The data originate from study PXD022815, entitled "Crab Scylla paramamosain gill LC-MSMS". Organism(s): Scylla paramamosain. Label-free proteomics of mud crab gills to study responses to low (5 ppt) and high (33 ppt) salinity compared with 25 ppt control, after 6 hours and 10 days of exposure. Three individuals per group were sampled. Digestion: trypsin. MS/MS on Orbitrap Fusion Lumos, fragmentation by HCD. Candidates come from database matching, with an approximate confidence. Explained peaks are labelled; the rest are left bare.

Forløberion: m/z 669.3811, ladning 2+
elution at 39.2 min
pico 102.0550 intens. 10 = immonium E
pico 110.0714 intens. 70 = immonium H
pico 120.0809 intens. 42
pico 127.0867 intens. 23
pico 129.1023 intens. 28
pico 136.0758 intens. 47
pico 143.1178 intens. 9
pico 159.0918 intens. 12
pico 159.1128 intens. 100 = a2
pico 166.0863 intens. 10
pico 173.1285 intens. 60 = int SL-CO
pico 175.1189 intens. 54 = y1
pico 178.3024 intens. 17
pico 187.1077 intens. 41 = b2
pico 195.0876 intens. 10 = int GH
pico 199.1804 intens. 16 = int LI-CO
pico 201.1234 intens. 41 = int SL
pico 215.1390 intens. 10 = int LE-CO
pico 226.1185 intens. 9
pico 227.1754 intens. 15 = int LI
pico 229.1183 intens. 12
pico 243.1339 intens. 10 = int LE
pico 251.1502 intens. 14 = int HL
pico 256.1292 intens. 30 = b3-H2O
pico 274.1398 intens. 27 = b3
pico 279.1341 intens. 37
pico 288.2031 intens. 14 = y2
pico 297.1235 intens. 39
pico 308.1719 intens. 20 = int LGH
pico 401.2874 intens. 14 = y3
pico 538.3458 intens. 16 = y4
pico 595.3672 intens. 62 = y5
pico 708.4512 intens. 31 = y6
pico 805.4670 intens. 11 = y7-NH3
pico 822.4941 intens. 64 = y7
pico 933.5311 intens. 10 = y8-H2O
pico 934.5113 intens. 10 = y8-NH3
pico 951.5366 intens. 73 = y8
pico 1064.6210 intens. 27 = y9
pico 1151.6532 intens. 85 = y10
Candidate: SVSLENLGHLIR, 99%
Mods: none
Calculated mass: 1336.7463 Da
Mass error: +1.0 ppm
Explained intensity: 77%
Bonds covered: 10 of 11
Observed mass: 1336.748 Da
Peptide ends: one end was not made by the enzyme
Residues whose order the peaks leave open: S1-V2